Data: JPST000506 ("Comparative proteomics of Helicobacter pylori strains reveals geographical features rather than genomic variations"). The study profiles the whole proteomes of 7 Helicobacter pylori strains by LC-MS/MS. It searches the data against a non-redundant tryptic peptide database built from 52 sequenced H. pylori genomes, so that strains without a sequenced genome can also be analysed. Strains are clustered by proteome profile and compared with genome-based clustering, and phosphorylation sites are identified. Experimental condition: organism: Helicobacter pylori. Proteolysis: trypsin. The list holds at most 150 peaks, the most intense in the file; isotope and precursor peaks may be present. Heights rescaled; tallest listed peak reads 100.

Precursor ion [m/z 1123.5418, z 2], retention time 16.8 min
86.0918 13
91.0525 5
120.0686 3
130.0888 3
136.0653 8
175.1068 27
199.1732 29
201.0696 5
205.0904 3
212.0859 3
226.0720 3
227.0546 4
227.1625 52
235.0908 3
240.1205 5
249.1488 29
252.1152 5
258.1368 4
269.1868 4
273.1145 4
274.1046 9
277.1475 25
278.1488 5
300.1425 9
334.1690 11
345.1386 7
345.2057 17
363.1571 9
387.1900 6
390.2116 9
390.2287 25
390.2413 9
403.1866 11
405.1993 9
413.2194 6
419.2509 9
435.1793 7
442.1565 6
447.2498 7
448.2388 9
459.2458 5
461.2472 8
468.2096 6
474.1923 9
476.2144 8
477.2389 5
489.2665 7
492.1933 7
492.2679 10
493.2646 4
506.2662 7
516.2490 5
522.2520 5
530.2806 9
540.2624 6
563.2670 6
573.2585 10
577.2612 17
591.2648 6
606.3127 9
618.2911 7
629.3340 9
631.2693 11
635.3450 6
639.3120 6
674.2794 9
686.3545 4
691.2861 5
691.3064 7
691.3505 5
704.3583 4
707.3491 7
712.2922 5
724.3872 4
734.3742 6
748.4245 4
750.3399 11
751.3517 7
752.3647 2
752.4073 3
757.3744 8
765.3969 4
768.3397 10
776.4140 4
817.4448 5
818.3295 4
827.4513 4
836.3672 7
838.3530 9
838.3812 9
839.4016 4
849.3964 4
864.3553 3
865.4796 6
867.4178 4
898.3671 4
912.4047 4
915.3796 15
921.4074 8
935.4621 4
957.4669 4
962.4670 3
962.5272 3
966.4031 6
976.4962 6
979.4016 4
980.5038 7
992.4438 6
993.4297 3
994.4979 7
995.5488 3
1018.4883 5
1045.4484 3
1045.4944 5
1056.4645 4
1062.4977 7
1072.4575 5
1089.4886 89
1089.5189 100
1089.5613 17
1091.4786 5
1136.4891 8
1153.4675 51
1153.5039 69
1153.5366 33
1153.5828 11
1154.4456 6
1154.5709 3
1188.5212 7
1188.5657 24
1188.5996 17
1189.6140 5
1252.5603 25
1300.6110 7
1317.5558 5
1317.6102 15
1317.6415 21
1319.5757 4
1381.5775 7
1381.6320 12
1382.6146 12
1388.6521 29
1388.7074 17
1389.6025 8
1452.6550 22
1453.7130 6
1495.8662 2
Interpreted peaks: 691.3064 y5, 838.3812 y6 +F, 1056.4645 y8 +AM[+15.9949], 1153.5039 y9 +P, 577.2612 y9(2+), 1252.5603 y10 +V, 1381.6320 y11 +E, 1452.6550 y12 +A, 390.2413 b3 +IIY, 865.4796 b8, 273.1145 y2-NH3, 674.2794 y5-NH3, 1136.4891 y9-NH3, 618.2911 y10-NH3(2+), 1317.6102 y11-CH4SO, 1388.6521 y12-CH4SO, 976.4962 b9-H2O
Best match: IIYLGSFAEVPAM[+15.9949]FNTWDR [90%]
PTMs: oxidation on M13; Calculated mass: 2245.0878 Da; Share of listed intensity explained: 17%; Bonds covered: 8 of 18; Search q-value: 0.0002; Precursor neutral mass: 2245.069 Da